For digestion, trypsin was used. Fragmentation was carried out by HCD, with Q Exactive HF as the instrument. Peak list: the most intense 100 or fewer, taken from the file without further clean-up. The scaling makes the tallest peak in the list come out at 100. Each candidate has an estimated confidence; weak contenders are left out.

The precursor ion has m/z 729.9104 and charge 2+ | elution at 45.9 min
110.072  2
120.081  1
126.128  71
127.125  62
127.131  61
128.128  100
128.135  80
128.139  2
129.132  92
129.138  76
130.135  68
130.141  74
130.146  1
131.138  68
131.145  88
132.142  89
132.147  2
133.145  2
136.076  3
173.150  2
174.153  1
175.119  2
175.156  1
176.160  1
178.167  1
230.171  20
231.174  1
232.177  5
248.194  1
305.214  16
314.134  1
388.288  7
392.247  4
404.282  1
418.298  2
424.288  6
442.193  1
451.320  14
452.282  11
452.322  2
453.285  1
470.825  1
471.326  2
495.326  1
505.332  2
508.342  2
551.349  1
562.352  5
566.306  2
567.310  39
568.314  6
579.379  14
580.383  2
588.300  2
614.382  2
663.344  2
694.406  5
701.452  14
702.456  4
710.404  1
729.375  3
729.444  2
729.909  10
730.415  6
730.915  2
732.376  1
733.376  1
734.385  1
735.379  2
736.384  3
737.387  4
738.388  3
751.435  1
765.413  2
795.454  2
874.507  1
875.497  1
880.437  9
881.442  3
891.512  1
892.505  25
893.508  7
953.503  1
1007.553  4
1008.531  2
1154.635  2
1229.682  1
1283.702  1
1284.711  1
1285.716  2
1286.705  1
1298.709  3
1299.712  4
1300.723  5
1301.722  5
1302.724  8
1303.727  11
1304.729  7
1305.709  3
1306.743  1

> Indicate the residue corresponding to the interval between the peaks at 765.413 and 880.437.
The residue matching the gap of 115.024 is aspartate (D), residue mass 115.027.

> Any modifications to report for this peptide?
Reportable modification: yes; a TMTpro tag on the N-terminus and a TMTpro tag on K7.

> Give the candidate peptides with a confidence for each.
* [TMTpro]-FDPTDQK[TMTpro] (0.99)

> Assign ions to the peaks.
{"120.08": "F immonium", "126.13": "reporter ion", "127.13": "reporter ion", "127.13": "reporter ion", "128.13": "reporter ion", "128.14": "reporter ion", "128.14": "reporter ion", "129.13": "reporter ion", "129.14": "reporter ion", "130.14": "reporter ion", "130.14": "reporter ion", "130.15": "reporter ion", "131.14": "reporter ion", "131.15": "reporter ion", "132.14": "reporter ion", "132.15": "reporter ion", "133.15": "reporter ion", "305.21": "whole tag", "314.13": "internal DPT", "424.29": "a1", "442.19": "internal PTDQ", "451.32": "y1", "452.28": "b1", "452.32": "y1 isotope", "453.29": "b1 isotope", "562.35": "y2-17", "567.31": "b2", "568.31": "b2 isotope", "579.38": "y2", "580.38": "y2 isotope", "694.41": "y3", "729.91": "precursor^2", "730.42": "precursor^2 isotope", "730.92": "precursor^2 2nd isotope", "765.41": "b4", "795.45": "y4", "880.44": "b5", "881.44": "b5 isotope", "892.51": "y5", "893.51": "y5 isotope"}

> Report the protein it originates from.
Auxin-responsive GH3 family protein (AXX17_At5g12780, A0A178UKT2), residues 83 to 89 (other genes whose proteins hold it: 4).

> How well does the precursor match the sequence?
The calculated m/z comes out at 729.9078, for an error of +3.5 ppm.

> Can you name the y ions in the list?
y1, y2, y3, y4 and y5.